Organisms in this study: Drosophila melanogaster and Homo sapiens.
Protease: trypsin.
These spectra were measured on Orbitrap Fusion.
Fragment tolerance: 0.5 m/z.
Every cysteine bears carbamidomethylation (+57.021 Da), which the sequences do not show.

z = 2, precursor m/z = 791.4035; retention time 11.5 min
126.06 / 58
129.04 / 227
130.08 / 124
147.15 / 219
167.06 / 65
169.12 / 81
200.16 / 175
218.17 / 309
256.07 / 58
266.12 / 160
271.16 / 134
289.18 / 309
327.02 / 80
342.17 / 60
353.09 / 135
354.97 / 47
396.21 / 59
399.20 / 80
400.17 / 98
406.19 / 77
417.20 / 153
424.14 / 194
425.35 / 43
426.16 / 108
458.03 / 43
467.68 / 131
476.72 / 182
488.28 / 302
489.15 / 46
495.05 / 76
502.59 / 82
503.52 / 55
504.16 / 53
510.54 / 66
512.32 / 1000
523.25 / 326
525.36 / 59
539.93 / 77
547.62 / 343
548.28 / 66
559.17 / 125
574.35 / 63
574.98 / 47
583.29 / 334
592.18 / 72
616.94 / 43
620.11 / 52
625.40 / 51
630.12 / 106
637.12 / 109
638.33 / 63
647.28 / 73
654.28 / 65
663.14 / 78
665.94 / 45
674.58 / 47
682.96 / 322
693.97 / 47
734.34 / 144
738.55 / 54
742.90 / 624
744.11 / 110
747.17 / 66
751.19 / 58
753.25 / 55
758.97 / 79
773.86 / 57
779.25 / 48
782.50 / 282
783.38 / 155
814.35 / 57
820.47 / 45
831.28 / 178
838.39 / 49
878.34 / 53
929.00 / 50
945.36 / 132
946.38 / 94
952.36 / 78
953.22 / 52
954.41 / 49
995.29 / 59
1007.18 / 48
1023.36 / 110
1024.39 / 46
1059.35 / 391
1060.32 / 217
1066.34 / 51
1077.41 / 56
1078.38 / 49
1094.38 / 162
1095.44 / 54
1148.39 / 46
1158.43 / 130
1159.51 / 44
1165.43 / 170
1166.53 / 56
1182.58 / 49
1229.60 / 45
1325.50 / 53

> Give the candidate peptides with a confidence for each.
PPASAVNNSNAAAQAAK [very high]

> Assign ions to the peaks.
y16 2+ = 742.90 | y11 = 1059.35 | b6 = 523.25 | y2 = 218.17 | y3 = 289.18 | y5 = 488.28 | parent-H2O 2+ = 782.50 | y1-H2O = 129.04 | y1 = 147.15 | y11 isotope = 1060.32 | b5 = 424.14 | y9 = 831.28 | y2-H2O = 200.16 | b13 = 1165.43 | b12 = 1094.38 | b3 = 266.12 | y4 = 417.20 | b8-NH3 = 734.34 | b4 = 353.09 | y3-H2O = 271.16 | y10 = 945.36 | y12 = 1158.43 | y6 = 559.17 | b11 = 1023.36 | b7 = 637.12 | y7 = 630.12 | y4-NH3 = 400.17 | y10 isotope = 946.38 | y4-H2O = 399.20 | b10 = 952.36 | b5-H2O = 406.19 | a2 = 167.06 | a5 = 396.21 | b8 = 751.19 | y9-NH3 = 814.35 | b13 isotope = 1166.53 | b12-NH3 = 1077.41 | b12 isotope = 1095.44 | b7-NH3 = 620.11 | b10 isotope = 953.22 | b9 = 838.39 | b11 isotope = 1024.39 | y5 isotope = 489.15 | b13-NH3 = 1148.39 | y13 = 1229.60 | b9-H2O = 820.47 | y12 isotope = 1159.51

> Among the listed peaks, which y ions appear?
y1, y2, y3, y4, y5, y6, y7, y9, y10, y11, y12, y13 and y16.

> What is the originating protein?
LD41464p (Dmel\CG17002, Q7JQT8, Drosophila melanogaster), residues 2 to 18.

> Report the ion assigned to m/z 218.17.
The peak at m/z 218.17 is the ion y2, which here means the last 2 residues (AK), charge 1+.

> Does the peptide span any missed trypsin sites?
Count: 0.